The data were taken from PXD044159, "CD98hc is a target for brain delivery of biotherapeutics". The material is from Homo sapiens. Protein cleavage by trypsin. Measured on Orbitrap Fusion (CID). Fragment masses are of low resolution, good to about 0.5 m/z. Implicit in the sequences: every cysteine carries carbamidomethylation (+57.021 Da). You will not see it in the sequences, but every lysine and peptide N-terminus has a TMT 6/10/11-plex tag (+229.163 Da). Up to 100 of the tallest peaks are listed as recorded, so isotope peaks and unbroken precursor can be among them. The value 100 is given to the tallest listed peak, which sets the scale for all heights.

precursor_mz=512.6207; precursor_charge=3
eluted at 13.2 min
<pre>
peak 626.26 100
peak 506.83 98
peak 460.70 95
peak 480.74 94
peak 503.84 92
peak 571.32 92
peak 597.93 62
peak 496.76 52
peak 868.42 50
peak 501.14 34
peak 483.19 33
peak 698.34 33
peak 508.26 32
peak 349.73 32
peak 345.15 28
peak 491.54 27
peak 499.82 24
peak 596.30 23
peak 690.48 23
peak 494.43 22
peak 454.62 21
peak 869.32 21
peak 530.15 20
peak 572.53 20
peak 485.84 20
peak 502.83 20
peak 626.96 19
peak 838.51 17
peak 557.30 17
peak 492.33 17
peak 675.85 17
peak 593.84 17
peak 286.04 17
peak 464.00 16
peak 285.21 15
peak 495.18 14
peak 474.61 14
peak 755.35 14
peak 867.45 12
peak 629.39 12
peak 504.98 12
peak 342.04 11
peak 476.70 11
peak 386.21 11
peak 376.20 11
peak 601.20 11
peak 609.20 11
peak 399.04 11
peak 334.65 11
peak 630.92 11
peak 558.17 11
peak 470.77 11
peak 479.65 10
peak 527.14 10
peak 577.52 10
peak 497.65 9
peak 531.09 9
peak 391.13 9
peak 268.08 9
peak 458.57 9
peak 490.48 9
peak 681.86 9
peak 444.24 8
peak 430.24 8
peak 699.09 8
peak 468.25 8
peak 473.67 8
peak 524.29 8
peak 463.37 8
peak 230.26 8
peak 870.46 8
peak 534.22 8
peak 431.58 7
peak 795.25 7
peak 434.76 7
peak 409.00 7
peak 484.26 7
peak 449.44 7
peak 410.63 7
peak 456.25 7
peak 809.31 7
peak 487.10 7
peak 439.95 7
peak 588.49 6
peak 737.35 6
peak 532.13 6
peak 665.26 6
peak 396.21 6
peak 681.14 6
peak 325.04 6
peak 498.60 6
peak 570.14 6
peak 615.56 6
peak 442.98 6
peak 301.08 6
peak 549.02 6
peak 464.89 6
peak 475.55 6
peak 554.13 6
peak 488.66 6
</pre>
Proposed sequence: unidentified
Precursor neutral mass: 1534.840 Da